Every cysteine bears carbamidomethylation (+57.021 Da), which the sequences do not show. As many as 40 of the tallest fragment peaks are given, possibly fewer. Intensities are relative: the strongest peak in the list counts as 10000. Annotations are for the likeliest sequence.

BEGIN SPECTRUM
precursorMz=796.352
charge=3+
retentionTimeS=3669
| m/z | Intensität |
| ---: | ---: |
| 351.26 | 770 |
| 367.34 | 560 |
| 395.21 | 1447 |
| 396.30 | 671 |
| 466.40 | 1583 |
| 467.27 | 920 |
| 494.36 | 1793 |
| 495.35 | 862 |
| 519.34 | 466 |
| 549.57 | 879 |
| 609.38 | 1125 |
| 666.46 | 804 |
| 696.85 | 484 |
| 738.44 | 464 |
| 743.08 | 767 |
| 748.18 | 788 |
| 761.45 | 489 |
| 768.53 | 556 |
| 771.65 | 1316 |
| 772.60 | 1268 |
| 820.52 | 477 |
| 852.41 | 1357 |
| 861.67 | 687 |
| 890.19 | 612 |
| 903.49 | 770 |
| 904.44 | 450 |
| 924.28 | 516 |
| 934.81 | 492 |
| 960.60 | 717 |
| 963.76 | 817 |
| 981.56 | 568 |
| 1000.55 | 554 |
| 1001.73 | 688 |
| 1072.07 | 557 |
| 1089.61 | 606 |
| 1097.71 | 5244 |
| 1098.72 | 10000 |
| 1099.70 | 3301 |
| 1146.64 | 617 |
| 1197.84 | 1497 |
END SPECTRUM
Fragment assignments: nothing assigned
Matches: none found
Observed mass: 2386.034 Da

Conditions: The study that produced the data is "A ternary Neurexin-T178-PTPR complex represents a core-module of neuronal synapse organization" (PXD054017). Species listed for the study: Mus musculus and Rattus norvegicus. Recorded for this sample: material: brain membrane fraction; treatment: affinity purification with anti-RTN4R; method: Orbitrap Elite, CID top10. Protease for the digest: trypsin. MS2 resolution: low (0.5 m/z tolerance).